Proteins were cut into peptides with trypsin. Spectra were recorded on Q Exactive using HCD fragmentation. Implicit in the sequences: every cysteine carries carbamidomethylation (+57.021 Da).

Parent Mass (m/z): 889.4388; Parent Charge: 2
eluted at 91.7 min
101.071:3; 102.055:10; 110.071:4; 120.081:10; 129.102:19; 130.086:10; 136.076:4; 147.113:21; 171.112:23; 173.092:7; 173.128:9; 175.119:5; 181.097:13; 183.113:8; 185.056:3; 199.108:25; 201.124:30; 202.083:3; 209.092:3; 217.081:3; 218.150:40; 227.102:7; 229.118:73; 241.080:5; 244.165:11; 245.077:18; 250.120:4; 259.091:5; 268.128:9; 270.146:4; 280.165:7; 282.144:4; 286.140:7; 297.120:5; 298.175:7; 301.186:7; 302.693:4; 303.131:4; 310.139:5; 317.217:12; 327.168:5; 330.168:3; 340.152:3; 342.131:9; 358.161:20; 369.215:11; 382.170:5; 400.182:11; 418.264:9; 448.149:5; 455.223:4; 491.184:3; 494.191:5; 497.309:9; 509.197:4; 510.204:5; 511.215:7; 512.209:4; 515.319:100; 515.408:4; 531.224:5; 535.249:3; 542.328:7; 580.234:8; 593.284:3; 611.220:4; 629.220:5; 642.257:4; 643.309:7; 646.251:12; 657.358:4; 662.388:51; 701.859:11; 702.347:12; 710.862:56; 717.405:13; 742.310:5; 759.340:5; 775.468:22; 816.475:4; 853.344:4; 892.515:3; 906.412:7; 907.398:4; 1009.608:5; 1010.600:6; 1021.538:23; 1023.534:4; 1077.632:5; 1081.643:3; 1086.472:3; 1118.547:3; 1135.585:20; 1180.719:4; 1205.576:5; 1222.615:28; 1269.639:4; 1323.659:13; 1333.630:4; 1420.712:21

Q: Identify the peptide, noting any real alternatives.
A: IDEPTSNMDIFPTVAK
Confidence in the match: 99%

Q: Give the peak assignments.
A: imm(E) 102.055, imm(F) 120.081, y1-H2O 129.102, y1-NH3 130.086, y1 147.113, int VA 171.112, int PT-H2O 181.097, int PT 199.108, a2 201.124, int SN 202.083, int EP-H2O 209.092, int DE-CO 217.081, y2 218.150, int EP 227.102, b2 229.118, int DE 245.077, int PTS-H2O 268.128, int PTV-H2O 280.165, int PTS 286.140, int PTV 298.175, int TSN 303.131, y3 317.217, a3 330.168, b3-H2O 340.152, int DEP 342.131, b3 358.161, int PTVA 369.215, int PTSN 400.182, y4 418.264, int SNMD 448.149, y5-H2O 497.309, y5 515.319, int PTSNM 531.224, int PTSNMD 646.251, y6 662.388, y13-H2O++ 701.859, y13-NH3++ 702.347, y13++ 710.862, y7 775.468, y9 1021.538, y10-NH3 1118.547, y10 1135.585, y11-NH3 1205.576, y11 1222.615, y12 1323.659, y13 1420.712

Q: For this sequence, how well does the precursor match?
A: Calculation gives m/z 889.4375, hence an error of +1.5 ppm.